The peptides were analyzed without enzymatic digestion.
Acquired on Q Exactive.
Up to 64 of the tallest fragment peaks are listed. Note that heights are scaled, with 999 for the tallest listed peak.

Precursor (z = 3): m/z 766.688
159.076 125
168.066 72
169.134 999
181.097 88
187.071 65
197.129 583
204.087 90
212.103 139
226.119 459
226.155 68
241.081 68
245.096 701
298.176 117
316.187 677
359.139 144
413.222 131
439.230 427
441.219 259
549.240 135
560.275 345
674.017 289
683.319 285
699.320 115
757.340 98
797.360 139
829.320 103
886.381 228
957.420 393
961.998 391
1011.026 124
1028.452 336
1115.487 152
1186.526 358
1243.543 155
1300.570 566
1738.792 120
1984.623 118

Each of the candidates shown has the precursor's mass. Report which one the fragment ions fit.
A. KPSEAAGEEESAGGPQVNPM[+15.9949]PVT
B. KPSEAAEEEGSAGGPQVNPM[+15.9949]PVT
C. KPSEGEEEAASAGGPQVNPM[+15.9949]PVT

C
Matched b and y ions by option: 10 for A, 10 for B and 13 for C.

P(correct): 99%
Ions assigned: 316.187 -> y3; 1300.570 -> b14; 439.230 -> internal PQVN; 957.420 -> b9; 1186.526 -> b12; 560.275 -> y5; 1028.452 -> b10; 683.319 -> internal PQVNPM[+15.9949]; 441.219 -> internal PM[+15.9949]PV; 886.381 -> b8; 1243.543 -> b13; 1115.487 -> b11; 359.139 -> internal NPM[+15.9949]; 212.103 -> internal GGP; 549.240 -> b11-H2O²⁺; 1738.792 -> b18; 298.176 -> y3-H2O; 699.320 -> b15²⁺; 757.340 -> b7; 226.155 -> b2